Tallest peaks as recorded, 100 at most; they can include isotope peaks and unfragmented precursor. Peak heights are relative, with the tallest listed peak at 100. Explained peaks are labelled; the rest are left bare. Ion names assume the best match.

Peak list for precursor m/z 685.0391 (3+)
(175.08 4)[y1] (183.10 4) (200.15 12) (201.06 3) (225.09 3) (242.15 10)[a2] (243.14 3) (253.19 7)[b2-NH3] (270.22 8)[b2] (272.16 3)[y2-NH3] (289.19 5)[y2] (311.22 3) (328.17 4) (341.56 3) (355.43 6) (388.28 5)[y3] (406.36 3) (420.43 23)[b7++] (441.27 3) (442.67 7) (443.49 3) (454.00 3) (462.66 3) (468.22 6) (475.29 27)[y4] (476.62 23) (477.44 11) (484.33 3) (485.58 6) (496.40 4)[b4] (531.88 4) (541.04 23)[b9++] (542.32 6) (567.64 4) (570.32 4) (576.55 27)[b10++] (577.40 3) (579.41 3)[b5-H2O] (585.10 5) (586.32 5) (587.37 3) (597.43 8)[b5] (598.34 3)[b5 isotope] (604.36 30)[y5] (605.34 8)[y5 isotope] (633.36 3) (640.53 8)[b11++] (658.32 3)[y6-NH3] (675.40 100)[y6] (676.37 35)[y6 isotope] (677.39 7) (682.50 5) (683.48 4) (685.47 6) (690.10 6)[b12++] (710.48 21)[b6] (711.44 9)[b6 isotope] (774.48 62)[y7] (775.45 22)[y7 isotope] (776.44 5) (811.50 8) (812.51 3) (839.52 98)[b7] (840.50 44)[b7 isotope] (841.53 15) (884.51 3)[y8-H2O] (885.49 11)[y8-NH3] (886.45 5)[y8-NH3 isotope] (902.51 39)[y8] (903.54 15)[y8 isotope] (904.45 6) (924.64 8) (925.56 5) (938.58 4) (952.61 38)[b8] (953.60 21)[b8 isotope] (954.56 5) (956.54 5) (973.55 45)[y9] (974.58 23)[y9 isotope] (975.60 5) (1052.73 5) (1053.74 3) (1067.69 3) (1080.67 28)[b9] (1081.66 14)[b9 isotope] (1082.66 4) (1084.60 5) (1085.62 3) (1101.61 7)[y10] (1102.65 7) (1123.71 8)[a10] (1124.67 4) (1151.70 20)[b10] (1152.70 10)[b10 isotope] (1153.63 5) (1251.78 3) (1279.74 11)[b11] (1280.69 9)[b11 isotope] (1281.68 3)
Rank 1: IRPETLELQAQVAESVNR
Posterior probability: 0.99
Mods: none
Theoretical neutral mass: 2052.0964 Da
Precursor error: -0.4 ppm
Cleavages seen: 15 of 17
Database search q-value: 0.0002
Observed mass: 2052.095 Da
Order not shown by the fragments: I1-R2, P3-E4

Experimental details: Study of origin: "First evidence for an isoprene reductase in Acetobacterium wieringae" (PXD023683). The sample: organism: enrichment culture (Acetobacterium wieringae and Comamonas sp.); material: cells; medium: H2/bicarbonate minimal medium; treatment: isoprene; time: 10 days. Digest: trypsin. For these measurements the instrument was Orbitrap Fusion Lumos and fragmentation was done by HCD. Fragments were measured at unit resolution, so match them within 0.5 m/z.